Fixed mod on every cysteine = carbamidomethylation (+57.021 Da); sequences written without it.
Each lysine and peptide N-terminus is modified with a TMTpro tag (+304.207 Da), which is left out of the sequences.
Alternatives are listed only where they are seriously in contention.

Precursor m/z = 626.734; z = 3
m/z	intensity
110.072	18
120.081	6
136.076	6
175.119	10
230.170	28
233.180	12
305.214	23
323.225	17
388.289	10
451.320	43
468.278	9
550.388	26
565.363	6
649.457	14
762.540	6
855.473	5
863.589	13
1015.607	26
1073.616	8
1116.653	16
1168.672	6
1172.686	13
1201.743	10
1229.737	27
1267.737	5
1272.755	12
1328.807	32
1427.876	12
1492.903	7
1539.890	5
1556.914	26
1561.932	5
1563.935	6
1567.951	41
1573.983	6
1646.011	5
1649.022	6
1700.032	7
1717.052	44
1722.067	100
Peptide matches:
1) YKDTLVVK (0.99)
Theoretical neutral mass: 1877.1808 Da
Organism: Python bivittatus
Annotation: 451.320 -> y1 +K | 550.388 -> y2 +V | 649.457 -> y3 +V | 762.540 -> y4 +L | 863.589 -> y5 +T | 468.278 -> b1 +Y | 1015.607 -> b3 +KD | 1116.653 -> b4 +T | 1229.737 -> b5 +L | 1328.807 -> b6 +V | 1427.876 -> b7 +V | 1201.743 -> a5 | 136.076 -> imm Y | 305.214 -> whole tag

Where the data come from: Sample: Python bivittatus. The sample: material: heart ventricle tissue; mixed: pooled feeding timepoints (TMT multiplex). Proteins were digested with trypsin. The data come from Q Exactive HF-X. Peaks come from MaxQuant's processed lists, in which most multiply charged fragments are given as 1+.